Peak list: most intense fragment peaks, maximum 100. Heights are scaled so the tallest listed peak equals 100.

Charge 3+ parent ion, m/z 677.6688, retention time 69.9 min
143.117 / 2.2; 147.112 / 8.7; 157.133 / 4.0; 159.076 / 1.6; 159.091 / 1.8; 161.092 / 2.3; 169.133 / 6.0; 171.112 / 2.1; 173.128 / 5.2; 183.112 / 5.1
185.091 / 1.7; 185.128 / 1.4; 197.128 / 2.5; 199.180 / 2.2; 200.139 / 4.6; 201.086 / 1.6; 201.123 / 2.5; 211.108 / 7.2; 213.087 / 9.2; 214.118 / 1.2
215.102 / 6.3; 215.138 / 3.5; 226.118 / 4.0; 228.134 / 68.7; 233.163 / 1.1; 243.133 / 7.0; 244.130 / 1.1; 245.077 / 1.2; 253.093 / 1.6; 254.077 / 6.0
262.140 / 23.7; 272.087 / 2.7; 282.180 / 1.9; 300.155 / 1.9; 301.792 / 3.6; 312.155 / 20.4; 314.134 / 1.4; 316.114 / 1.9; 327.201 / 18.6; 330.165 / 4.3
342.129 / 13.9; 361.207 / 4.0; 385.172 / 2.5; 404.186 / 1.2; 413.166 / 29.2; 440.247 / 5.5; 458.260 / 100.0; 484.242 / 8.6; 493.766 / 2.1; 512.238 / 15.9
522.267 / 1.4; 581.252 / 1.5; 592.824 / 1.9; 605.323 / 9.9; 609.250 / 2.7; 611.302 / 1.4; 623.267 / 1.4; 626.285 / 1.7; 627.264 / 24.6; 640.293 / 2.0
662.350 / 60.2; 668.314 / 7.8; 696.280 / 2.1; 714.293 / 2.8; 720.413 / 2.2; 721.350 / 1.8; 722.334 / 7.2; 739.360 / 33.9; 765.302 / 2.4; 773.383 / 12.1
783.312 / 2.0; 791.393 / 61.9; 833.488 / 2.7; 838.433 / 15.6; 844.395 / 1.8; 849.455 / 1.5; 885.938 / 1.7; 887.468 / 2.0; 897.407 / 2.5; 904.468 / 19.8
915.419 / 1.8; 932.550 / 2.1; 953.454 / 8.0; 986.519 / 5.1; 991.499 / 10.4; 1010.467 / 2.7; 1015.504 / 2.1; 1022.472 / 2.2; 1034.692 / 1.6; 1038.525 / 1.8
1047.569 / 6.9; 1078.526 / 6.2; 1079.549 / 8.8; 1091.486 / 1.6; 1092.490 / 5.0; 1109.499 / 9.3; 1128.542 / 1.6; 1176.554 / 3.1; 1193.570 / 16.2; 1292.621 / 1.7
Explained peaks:
m/z 147.112: y1 +K
m/z 262.140: y2 +D
m/z 361.207: y3 +V
m/z 458.260: y4 +P
m/z 605.323: y5 +F
m/z 662.350: y6 +G
m/z 791.393: y7 +E
m/z 904.468: y8 +L
m/z 991.499: y9 +S
m/z 1078.526: y10 +S
m/z 1193.570: y11 +D
m/z 1292.621: y12 +V
m/z 228.134: b2 +IN
m/z 327.201: b3 +V
m/z 668.314: b6 +PDE
m/z 739.360: b7 +A
m/z 838.433: b8 +V
m/z 953.454: b9 +D
m/z 244.130: y2-H2O
m/z 440.247: y4-H2O
m/z 773.383: y7-H2O
m/z 1176.554: y11-NH3
m/z 844.395: y16-NH3^2
m/z 211.108: b2-NH3
m/z 721.350: b7-H2O
m/z 722.334: b7-NH3
m/z 1022.472: b10-H2O
m/z 1109.499: b11-H2O
m/z 200.139: a2
m/z 143.117: int(AV-CO)
m/z 169.133: int(VP-CO)
m/z 171.112: int(AV)
m/z 173.128: int(SL-CO)
m/z 183.112: int(SL-H2O)
m/z 185.091: int(PD-CO)
m/z 197.128: int(VP)
m/z 201.086: int(EA)
m/z 201.123: int(SL)
m/z 213.087: int(PD)
m/z 214.118: int(NV)
m/z 215.102: int(VD)
m/z 215.138: int(LE-CO)
m/z 243.133: int(LE)
m/z 245.077: int(DE)
m/z 300.155: int(EAV)
m/z 312.155: int(VPD)
m/z 316.114: int(DEA)
m/z 330.165: int(SLE)
m/z 342.129: int(PDE)
m/z 413.166: int(PDEA)
m/z 627.264: int(PDEAVD)
Proposed peptide: INVPDEAVDSSLEGFPVDK
Match confidence: confident
Modifications: none
Molecular formula: C89H139N21O33
Theoretical neutral mass: 2029.9844 Da
Share of listed intensity explained: 83%
Backbone bonds with an ion: 15 of 18
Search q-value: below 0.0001
Order taken from the database: I1-N2, P4-E6

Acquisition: The sample comes from Sordaria macrospora. Conditions of this sample: strain: R19027 (wild type); genotype: wild type; genome: PRJNA391581; material: mycelium; time: 7 days; medium: BMM liquid medium; method: trypsin digestion, pH 8. Enzyme: trypsin.